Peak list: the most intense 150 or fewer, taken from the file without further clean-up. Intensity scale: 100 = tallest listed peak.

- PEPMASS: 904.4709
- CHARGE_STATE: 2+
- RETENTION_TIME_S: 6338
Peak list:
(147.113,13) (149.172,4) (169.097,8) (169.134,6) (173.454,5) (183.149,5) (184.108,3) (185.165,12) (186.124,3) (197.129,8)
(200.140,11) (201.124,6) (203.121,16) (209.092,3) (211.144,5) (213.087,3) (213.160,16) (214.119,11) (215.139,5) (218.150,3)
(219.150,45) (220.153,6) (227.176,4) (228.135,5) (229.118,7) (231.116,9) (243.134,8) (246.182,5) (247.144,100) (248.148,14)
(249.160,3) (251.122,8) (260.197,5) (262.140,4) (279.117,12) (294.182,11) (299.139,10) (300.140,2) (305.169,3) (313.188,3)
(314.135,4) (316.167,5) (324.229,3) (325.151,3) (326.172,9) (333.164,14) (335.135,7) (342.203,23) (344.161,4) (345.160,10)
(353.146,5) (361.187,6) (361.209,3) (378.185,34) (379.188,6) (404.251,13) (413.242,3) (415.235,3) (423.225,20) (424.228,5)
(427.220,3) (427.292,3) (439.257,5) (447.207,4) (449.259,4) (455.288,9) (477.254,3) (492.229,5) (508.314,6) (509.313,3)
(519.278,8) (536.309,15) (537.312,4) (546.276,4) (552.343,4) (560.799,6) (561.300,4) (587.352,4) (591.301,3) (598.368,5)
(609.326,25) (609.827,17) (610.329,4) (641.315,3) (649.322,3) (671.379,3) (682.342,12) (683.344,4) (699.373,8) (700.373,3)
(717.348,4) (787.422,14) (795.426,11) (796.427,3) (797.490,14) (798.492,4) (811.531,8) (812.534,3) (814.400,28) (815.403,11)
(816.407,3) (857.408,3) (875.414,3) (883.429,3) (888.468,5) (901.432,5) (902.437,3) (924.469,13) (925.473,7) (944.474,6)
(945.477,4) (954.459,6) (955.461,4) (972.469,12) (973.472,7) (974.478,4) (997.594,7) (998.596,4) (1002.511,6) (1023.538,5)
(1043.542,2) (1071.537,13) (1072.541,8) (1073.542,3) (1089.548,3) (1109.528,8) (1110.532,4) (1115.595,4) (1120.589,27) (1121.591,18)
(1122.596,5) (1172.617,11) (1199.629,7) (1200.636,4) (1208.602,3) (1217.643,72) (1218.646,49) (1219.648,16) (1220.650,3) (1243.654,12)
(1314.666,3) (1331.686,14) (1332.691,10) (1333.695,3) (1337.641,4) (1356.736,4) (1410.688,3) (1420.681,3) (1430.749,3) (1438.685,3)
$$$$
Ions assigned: 147.113 is y1 | 246.182 is y2 | 404.251 is y4 | 519.278 is y5 | 682.342 is y6 | 795.426 is y7 | 924.469 is y8 | 1023.538 is y9 | 1120.589 is y10 | 560.799 is y10 2+ | 1217.643 is y11 | 609.326 is y11 2+ | 1331.686 is y12 | 1430.749 is y13 | 247.144 is b2 | 378.185 is b3 | 477.254 is b4 | 591.301 is b5 | 1199.629 is y11-H2O | 1314.666 is y12-NH3 | 219.150 is a2 | 449.259 is a4 | 169.134 is internal PV-CO | 186.124 is internal VN-CO | 197.129 is internal PV | 201.124 is internal VE-CO | 203.121 is internal MV-CO | 214.119 is internal VN | 215.139 is internal EL-CO | 229.118 is internal VE | 231.116 is internal MV | 243.134 is internal EL | 251.122 is internal FM-CO | 279.117 is internal FM | 294.182 is internal PPV | 326.172 is internal PVE | 342.203 is internal VEL | 345.160 is internal MVN | 423.225 is internal PPVE | 439.257 is internal PVEL | 492.229 is internal FMVN | 536.309 is internal PPVEL | 699.373 is internal PPVELY | 717.348 is internal PVELYD | 220.153 is a2 M+1 | 248.148 is b2 M+1 | 379.188 is b3 M+1 | 424.228 is internal PPVE M+1 | 537.312 is internal PPVEL M+1 | 561.300 is y10 2+ M+1 | 609.827 is y11 2+ M+1 | 610.329 is y11 2+ M+2 | 683.344 is y6 M+1 | 700.373 is internal PPVELY M+1 | 796.427 is y7 M+1 | 925.473 is y8 M+1 | 1121.591 is y10 M+1 | 1122.596 is y10 M+2 | 1200.636 is y11-H2O M+1 | 1218.646 is y11 M+1 | 1219.648 is y11 M+2 | 1220.650 is y11 M+3 | 1332.691 is y12 M+1 | 1333.695 is y12 M+2
Matches:
1. VFMVNPPVELYDSAVK (prob. 99%)
Modifications: none; Mass error: +2.6 ppm; Matched intensity: 63%; Protein match: Serine/threonine protein kinase (HMPREF0397_2114, D5RFX9); Taxon: Fusobacterium nucleatum; Order not fixed by the main ion series: V1-F2, S13-A14

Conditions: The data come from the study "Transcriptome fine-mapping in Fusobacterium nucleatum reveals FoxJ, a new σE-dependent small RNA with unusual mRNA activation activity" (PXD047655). The material is from Fusobacterium nucleatum subsp. nucleatum ATCC 23726. Conditions of this sample: strain: ATCC 23726; material: cells; genome: NZ_CP028109.1. Cleaved with trypsin. The spectra come from Orbitrap Fusion, and fragmentation was by HCD.